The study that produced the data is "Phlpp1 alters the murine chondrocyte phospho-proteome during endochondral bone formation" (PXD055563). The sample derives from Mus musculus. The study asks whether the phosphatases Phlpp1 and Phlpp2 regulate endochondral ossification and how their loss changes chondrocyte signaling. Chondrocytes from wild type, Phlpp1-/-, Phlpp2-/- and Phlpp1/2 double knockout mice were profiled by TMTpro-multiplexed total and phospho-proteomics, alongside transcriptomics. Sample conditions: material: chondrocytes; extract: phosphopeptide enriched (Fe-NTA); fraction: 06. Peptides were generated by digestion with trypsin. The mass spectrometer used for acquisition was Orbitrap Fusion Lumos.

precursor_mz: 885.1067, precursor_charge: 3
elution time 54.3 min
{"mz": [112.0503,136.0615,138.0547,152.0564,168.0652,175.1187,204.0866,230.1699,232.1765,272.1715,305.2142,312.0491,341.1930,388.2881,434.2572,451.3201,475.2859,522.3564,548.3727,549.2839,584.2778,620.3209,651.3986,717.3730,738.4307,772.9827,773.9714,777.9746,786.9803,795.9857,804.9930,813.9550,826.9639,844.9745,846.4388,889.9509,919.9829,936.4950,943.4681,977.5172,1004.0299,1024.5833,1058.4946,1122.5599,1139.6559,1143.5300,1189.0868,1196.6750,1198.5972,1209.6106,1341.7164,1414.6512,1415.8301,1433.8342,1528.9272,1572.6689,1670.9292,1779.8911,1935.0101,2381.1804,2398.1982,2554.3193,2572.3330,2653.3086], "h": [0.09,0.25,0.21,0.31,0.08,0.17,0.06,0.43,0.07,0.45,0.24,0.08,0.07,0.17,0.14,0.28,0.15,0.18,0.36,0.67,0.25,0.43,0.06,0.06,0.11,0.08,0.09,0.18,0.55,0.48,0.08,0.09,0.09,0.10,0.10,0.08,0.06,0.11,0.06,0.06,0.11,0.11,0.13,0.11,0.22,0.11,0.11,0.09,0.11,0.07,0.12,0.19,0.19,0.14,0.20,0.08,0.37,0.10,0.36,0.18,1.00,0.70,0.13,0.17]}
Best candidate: (tmtpro)-EDAPPEDK(tmtpro)ES(ph)ESEAK(tmtpro), probability 90%; or (tmtpro)-EDAPPEDK(tmtpro)ESES(ph)EAK(tmtpro), probability 5%
These differ only in where the modification sits.
PTMs: a TMTpro tag on the N-terminus, a TMTpro tag on K8, phosphorylation on S10 and a TMTpro tag on K15
Molecular formula: C91[13C]21H181N20[15N]6O44P
Monoisotopic mass: 2652.2989 Da
Intensity explained: 22%
Backbone bonds with an ion: 10 of 14
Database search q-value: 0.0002
Source protein: Phosphatidate cytidylyltransferase 2 (Cds2, Q99L43)
Residues: 11-25
Species: Mus musculus
Residues whose order the peaks leave open: P5-E6, K8-E11
Interpreted peaks under the best match: 305.2142 -> tag ion; 434.2572 -> b1; 451.3201 -> y1; 522.3564 -> y2; 549.2839 -> b2; 620.3209 -> b3; 651.3986 -> y3; 717.3730 -> b4; 738.4307 -> y4; 919.9829 -> y11-98^2+; 936.4950 -> y6-98; 943.4681 -> b6; 1004.0299 -> y13-98^2+; 1058.4946 -> b7; 2653.3086 -> parent